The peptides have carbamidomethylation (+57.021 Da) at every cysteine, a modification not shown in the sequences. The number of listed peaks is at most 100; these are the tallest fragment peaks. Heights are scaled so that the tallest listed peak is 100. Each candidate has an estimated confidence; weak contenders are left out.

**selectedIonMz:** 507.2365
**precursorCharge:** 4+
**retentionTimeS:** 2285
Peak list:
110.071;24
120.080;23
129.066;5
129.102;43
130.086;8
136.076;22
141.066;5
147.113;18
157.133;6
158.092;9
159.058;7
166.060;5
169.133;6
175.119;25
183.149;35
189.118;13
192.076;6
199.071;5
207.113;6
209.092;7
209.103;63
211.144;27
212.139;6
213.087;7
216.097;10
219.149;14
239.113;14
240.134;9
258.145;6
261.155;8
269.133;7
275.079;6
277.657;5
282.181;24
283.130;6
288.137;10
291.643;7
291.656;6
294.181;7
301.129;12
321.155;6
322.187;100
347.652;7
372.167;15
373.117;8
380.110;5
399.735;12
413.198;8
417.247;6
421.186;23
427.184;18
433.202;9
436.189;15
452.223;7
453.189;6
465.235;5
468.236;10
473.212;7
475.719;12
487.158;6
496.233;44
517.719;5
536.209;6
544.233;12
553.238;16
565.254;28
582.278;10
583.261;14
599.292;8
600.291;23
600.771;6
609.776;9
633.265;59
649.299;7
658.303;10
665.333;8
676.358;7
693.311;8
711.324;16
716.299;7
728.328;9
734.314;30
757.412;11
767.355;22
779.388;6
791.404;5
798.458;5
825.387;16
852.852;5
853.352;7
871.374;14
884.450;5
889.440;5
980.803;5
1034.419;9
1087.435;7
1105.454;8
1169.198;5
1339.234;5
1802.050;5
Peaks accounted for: 110.071 = imm(H), 129.102 = y1-H2O, 130.086 = y1-NH3, 136.076 = imm(Y), 147.113 = y1, 261.155 = y2, 282.181 = internal PLA, 283.130 = b5-H2O 2+, 347.652 = b6-NH3 2+, 372.167 = internal AYH, 373.117 = internal PDC, 421.186 = y3, 427.184 = y7-H2O 2+, 436.189 = y7 2+, 452.223 = b8-H2O 2+, 465.235 = b12 3+, 468.236 = a4, 473.212 = internal AYHT, 487.158 = internal PDCN, 496.233 = b4, 517.719 = y8 2+, 536.209 = y4, 544.233 = y9-H2O 2+, 553.238 = y9 2+, 565.254 = b5-H2O, 583.261 = b5, 600.771 = y10-H2O 2+, 609.776 = y10 2+, 633.265 = y5, 649.299 = y11-H2O 2+, 658.303 = y11 2+, 693.311 = b6-H2O, 711.324 = b6, 716.299 = y6-H2O, 734.314 = y6, 853.352 = y7-H2O, 871.374 = y7, 1034.419 = y8, 1105.454 = y9
Proposed sequence: (+43.01)-AHLMSQPLAYHTPDCNK [near certain, 99%]
Elemental formula: C86H132N26O27S2
Share of listed intensity explained: 45%
Backbone bonds with an ion: 13 of 16
From protein: Betaine--homocysteine S-methyltransferase 1 (BHMT, Q93088)
Position in protein: 242-258

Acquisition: The sample was sourced from Homo sapiens. Proteins were cut into peptides with trypsin. Dissociation method: HCD.